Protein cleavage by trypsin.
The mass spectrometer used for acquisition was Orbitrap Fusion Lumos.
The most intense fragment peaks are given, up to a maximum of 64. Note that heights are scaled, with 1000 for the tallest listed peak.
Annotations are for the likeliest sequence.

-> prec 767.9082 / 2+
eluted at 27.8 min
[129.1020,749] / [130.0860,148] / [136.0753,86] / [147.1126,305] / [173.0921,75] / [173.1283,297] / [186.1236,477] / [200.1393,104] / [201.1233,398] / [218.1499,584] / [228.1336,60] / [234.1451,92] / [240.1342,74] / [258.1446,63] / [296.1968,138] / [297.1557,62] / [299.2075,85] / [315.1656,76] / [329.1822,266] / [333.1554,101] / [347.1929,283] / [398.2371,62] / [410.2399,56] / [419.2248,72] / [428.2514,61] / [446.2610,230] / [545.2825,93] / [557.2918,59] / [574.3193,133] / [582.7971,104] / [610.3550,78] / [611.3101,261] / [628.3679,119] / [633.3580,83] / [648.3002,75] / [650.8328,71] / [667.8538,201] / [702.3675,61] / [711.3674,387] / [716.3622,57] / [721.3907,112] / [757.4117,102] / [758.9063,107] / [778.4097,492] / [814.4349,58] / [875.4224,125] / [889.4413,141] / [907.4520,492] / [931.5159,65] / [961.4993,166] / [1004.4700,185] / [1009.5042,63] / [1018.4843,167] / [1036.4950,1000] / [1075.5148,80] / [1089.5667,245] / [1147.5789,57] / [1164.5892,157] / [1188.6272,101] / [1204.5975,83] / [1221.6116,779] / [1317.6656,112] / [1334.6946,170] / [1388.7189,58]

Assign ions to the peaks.
129.1020 = y1-H2O, 130.0860 = y1-NH3, 147.1126 = y1, 173.1283 = a2, 186.1236 = int(GK), 200.1393 = y2-H2O, 201.1233 = b2, 218.1499 = y2, 228.1336 = int(QV), 240.1342 = int(KE-H2O), 258.1446 = int(KE), 296.1968 = b3-H2O, 297.1557 = int(GKE-H2O), 299.2075 = int(IGK), 315.1656 = int(GKE), 329.1822 = y3-H2O, 333.1554 = int(GFQ), 347.1929 = y3, 428.2514 = y4-H2O, 446.2610 = y4, 545.2825 = b10^2, 557.2918 = y5-NH3, 574.3193 = y5, 582.7971 = y10^2, 610.3550 = b6-H2O, 611.3101 = y11^2, 628.3679 = b6, 667.8538 = y12^2, 702.3675 = y13-H2O^2, 711.3674 = y13^2, 721.3907 = y6, 757.4117 = b7, 758.9063 = prec-H2O^2, 778.4097 = y7, 814.4349 = b8, 889.4413 = y8-H2O, 907.4520 = y8, 961.4993 = b9, 1018.4843 = y9-H2O, 1036.4950 = y9, 1089.5667 = b10, 1164.5892 = y10, 1188.6272 = b11, 1221.6116 = y11, 1317.6656 = b12, 1334.6946 = y12

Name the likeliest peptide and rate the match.
#1 ISIGKEEGFQVEAK | 99%

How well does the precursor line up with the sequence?
Theoretical m/z = 767.9092, thus error = -1.3 ppm.

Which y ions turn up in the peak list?
y1, y2, y3, y4, y5, y6, y7, y8, y9, y10, y11, y12 and y13.

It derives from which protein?
Hypothetical lipoprotein (Fjoh_3417, A5FEE3), residues 78 to 91.